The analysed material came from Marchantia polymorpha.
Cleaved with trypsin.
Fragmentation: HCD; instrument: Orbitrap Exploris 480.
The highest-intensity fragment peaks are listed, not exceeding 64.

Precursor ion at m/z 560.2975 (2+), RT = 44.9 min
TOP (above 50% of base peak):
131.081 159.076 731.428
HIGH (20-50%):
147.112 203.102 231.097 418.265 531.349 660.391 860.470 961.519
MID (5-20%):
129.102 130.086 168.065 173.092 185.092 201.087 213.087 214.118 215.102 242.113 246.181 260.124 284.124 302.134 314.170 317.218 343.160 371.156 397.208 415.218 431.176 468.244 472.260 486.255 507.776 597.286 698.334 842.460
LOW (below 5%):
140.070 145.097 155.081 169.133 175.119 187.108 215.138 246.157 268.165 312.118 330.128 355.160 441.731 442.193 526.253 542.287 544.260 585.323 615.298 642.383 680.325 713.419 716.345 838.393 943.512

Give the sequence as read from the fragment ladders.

For the precursor at m/z 560.2975 in charge state 2+, the neutral mass is 1118.580 Da.

We read the y series from the C-terminus, starting from water plus a proton (19.018):
y1 147.112: +128.094 = K
y2 246.181: +99.069 = V
y3 317.218: +71.037 = A
y4 418.265: +101.047 = T
y5 531.349: +113.084 = L/I
y6 660.391: +129.042 = E
y7 731.428: +71.037 = A
y8 860.470: +129.042 = E
y9 961.519: +101.049 = T
MH+ minus the last y ion: 158.07 = a gap consistent with A + S, or G + T

b ladder from the N-terminus, baseline proton = 1.007:
b2 159.076: +158.069 = a gap consistent with A + S, or G + T
b3 260.124: +101.048 = T

These steps get as far as (158.069 Da)TEAELTAVK, leaving the gaps open. Leu and Ile weigh the same, so both are written L.

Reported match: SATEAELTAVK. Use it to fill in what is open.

Gap 158.069 -> SA (158.069)
The whole peptide comes to 1118.582 Da, against 1118.580 measured.

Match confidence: 99%
What each peak is: y1 (147.112) | y2 (246.181) | y3 (317.218) | y4 (418.265) | y5 (531.349) | y6 (660.391) | y7 (731.428) | y8 (860.470) | y9 (961.519) | b2 (159.076) | b3 (260.124) | y1-H2O (129.102) | y1-NH3 (130.086) | y6-H2O (642.383) | y7-H2O (713.419) | y8-H2O (842.460) | y9-H2O (943.512) | y9-H2O^2+ (472.260) | y10-H2O^2+ (507.776) | b3-H2O (242.113) | b4-H2O (371.156) | b5-H2O (442.193) | a2 (131.081) | internal AT-CO (145.097) | internal AT-H2O (155.081) | internal AT (173.092) | internal EA (201.087) | internal TE-CO (203.102) | internal TE-H2O (213.087) | internal LT (215.138) | internal TE (231.097) | internal ATE-H2O (284.124) | internal ATE (302.134) | internal EAE-H2O (312.118) | internal AEL (314.170) | internal EAE (330.128) | internal AELT (415.218) | internal TEAE (431.176)